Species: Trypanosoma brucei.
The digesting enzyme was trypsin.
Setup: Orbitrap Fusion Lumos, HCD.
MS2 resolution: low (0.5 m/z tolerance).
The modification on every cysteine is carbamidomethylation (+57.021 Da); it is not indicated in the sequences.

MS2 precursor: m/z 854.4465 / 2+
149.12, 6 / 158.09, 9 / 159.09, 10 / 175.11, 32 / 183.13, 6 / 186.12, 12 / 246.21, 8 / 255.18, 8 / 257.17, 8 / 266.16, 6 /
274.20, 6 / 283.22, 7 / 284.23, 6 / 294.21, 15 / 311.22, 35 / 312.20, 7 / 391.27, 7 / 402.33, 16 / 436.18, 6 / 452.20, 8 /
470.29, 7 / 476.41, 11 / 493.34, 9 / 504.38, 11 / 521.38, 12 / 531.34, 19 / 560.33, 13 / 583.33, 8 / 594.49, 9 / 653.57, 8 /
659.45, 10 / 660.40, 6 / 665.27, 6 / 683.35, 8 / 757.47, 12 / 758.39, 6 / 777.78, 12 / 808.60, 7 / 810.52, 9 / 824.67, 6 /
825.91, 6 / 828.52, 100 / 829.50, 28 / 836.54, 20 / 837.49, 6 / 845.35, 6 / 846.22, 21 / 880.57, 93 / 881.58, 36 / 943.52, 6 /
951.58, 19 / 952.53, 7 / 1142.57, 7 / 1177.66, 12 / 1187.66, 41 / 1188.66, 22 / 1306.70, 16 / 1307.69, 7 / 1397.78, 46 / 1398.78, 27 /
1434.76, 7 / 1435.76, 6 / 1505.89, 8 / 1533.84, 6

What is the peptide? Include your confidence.
1. GPRPIPFDAPEEQVR	very high, 99%

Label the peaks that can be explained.
158.09 [y1-NH3] | 175.11 [y1] | 257.17 [y2-NH3] | 274.20 [y2] | 283.22 [a3] | 294.21 [b3-NH3] | 311.22 [b3] | 391.27 [b4-NH3] | 402.33 [y3] | 476.41 [b9(2+)] | 493.34 [a5] | 504.38 [b5-NH3] | 521.38 [b5] | 531.34 [y4] | 594.49 [y10(2+)] | 660.40 [y5] | 757.47 [y6] | 758.39 [y6 iso1] | 777.78 [y13(2+)] | 810.52 [y7-H2O] | 828.52 [y7] | 829.50 [y7 iso1] | 880.57 [b8] | 881.58 [b8 iso1] | 943.52 [y8] | 951.58 [b9] | 952.53 [b9 iso1] | 1177.66 [b11] | 1187.66 [y10] | 1188.66 [y10 iso1] | 1306.70 [b12] | 1307.69 [b12 iso1] | 1397.78 [y12] | 1398.78 [y12 iso1] | 1434.76 [b13] | 1435.76 [b13 iso1] | 1505.89 [a14] | 1533.84 [b14]